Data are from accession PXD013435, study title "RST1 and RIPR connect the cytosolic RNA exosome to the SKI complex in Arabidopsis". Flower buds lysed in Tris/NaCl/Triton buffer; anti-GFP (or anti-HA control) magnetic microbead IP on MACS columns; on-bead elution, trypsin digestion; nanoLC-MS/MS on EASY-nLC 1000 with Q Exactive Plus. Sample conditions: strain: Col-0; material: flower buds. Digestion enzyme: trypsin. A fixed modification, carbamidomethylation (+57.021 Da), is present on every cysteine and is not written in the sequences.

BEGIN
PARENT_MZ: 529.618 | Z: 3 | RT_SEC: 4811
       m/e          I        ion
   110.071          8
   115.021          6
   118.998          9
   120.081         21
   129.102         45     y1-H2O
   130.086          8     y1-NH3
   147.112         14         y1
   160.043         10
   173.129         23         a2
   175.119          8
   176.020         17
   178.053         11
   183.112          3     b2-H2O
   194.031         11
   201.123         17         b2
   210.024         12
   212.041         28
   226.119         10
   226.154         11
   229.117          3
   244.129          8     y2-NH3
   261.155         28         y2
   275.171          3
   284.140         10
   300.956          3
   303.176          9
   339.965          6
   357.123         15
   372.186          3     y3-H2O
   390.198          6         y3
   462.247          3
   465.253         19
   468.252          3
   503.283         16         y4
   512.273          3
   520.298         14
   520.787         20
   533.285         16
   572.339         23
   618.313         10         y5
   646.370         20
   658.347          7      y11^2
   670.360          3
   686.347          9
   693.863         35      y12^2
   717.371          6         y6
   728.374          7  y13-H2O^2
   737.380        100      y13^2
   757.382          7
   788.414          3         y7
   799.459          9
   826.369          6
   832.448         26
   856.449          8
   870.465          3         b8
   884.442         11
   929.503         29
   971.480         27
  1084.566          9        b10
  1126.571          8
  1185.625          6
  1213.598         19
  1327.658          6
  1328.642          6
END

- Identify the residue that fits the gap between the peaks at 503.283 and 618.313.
  The spacing of 115.030 matches aspartate (D), whose residue mass is 115.027.

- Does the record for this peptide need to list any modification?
  Modifications to report: none.

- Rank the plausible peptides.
  ISAERIEAVDLENK - 0.99

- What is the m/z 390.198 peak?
  Assignment for m/z 390.198: y3, i.e. the last 3 residues (ENK), charge 1+.

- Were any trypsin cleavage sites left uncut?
  1, after R5.